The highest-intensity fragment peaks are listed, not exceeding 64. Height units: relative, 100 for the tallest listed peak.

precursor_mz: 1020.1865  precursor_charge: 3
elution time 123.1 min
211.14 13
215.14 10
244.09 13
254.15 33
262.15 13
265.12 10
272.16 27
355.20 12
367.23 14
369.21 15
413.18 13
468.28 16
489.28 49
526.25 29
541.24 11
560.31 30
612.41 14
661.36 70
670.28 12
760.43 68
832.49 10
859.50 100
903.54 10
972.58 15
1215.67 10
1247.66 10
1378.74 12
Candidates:
#1 VATITPIEGEPWEQEYDQIVVTAGAVSR [strong, 90%]
Modified residues: none; Molecular formula: C136H212N34O46; Calculated monoisotopic mass: 3057.5295 Da; Explained intensity: 86%; Stretches of unproven order: V1-T3, I4-E15, D17-Q18, G24-V26, S27-R28
Annotation:
211.14 13 "internal PI"
215.14 10 "internal TI"
244.09 13 "internal DQ"
254.15 33 "b3-18"
262.15 13 "y2"
265.12 10 "?"
272.16 27 "b3"
355.20 12 "?"
367.23 14 "b4-18"
369.21 15 "?"
413.18 13 "internal EPW"
468.28 16 "b5-18"
489.28 49 "y5"
526.25 29 "internal PIEGE"
541.24 11 "internal PWEQ"
560.31 30 "y6"
612.41 14 "?"
661.36 70 "y7"
670.28 12 "?"
760.43 68 "y8"
832.49 10 "?"
859.50 100 "y9"
903.54 10 "?"
972.58 15 "y10"
1215.67 10 "y12"
1247.66 10 "?"
1378.74 12 "y13"

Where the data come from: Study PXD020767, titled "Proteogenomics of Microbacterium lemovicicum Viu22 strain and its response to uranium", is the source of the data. This sample is of Microbacterium sp. LEw-1055 origin. The digest was prepared with trypsin. Instrument used: Q Exactive HF.